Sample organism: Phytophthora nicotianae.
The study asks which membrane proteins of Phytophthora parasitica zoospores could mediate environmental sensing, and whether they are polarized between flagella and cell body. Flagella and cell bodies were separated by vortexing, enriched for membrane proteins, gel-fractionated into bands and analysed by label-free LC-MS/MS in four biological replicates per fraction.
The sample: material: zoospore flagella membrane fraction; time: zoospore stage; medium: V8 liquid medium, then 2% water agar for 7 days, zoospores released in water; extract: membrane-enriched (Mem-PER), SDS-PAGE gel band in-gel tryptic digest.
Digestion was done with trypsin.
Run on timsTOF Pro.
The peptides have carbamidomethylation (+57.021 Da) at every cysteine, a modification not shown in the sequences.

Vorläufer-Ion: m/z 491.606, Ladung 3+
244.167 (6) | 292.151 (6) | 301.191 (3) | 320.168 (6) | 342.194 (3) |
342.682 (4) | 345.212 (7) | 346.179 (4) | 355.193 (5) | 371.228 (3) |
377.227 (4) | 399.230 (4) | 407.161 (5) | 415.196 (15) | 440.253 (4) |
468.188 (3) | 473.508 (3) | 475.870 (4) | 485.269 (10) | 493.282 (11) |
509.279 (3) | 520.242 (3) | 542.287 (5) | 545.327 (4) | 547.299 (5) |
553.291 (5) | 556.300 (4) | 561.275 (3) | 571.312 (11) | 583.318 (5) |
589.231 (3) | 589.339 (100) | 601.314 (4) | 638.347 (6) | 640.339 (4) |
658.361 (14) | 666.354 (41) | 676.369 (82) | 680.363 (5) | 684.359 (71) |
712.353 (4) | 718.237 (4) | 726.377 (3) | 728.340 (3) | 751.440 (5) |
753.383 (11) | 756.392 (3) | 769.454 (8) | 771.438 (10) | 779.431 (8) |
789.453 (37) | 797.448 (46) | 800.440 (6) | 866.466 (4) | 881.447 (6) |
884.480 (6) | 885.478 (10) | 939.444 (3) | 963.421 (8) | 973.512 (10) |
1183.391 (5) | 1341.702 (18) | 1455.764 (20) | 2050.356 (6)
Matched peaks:
y2 244.167
y3 345.212
y5 589.339
y6 676.369
y7 789.453
y12 2+ 680.363
b3 371.228
b5 583.318
b6 684.359
b6 2+ 342.682
b7 797.448
b7 2+ 399.230
b8 884.480
y6-H2O 658.361
y7-H2O 771.438
y9-H2O 2+ 485.269
y12-H2O 1341.702
b6-H2O 666.354
b7-H2O 779.431
b8-H2O 866.466
a7 769.454
int(PFT) 346.179
Suggested sequence: LKEDPTLSPFTPK
Confidence: 0.99
Alternatives: -
PTMs: none
Backbone bonds with an ion: 8 of 12
Stretches of unproven order: K2-E3, D4-P5, P9-F10, P12-K13